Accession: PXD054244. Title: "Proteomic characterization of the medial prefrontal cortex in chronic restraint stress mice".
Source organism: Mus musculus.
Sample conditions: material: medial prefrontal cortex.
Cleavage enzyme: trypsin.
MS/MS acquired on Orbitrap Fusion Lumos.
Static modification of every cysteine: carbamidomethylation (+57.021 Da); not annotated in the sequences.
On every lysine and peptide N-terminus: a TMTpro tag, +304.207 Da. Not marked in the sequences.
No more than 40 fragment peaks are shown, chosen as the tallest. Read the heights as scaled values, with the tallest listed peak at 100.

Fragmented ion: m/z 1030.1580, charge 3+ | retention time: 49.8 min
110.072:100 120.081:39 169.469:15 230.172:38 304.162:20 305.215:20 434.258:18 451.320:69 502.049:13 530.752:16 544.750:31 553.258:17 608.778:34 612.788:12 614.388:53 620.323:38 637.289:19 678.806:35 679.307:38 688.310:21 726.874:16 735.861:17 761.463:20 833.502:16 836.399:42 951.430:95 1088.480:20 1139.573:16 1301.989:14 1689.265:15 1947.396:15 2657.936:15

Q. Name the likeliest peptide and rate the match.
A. EADTDDHQGTLGFEEFCAFYK
Match confidence: 99%
Alternatives: none found

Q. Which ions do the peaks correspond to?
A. 110.072 Imm-H, 120.081 Imm-F, 305.215 tag ion, 434.258 b(1), 451.320 y(1), 544.750 b(7)++, 608.778 b(8)++, 614.388 y(2), 620.323 b(3), 637.289 b(9)++, 678.806 b(10)-H2O++, 679.307 b(10)-NH3++, 761.463 y(3), 836.399 b(5), 951.430 b(6), 1088.480 b(7), 1139.573 y(6)

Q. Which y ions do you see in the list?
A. y1, y2, y3 and y6.